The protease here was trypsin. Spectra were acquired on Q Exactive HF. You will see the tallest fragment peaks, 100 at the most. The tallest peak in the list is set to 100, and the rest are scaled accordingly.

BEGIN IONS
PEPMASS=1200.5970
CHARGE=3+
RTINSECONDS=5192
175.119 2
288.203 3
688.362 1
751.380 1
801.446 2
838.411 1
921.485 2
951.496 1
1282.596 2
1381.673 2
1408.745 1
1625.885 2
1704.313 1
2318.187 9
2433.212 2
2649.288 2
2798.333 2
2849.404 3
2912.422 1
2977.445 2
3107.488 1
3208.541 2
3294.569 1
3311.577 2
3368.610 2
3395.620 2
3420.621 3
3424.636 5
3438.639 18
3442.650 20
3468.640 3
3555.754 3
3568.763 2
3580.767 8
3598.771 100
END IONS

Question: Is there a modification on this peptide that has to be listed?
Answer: Yes. Modification list: a TMTpro tag on the N-terminus.

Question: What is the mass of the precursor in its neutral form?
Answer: Neutral mass: 3598.769 Da; formula: (m/z − 1.00728) × 3.

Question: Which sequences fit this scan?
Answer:
1) (+304.21)-STEESLSEDVFTESELSPIREELPSSELR 99%

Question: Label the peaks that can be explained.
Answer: [(2318.187, "y20+"), (2849.404, "y25+"), (288.203, "y2+"), (1282.596, "b9+"), (2649.288, "y23+"), (3208.541, "y28+"), (175.119, "y1+"), (2433.212, "y21+"), (1625.885, "y14+"), (1381.673, "b10+"), (801.446, "y7+"), (921.485, "y16++"), (2912.422, "b23+"), (951.496, "b6+"), (3294.569, "b27-H2O+"), (751.380, "b4+"), (688.362, "y6+"), (1408.745, "y12-NH3+"), (838.411, "b5+"), (3107.488, "y27+")]

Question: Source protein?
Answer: Oxidation resistance protein 1 (Oxr1, Q4V8B0), residues 323 to 351.

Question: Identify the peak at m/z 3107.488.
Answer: m/z 3107.488 = y27+; the last 27 residues (EESLSEDVFTESELSPIREELPSSELR), charge 1+.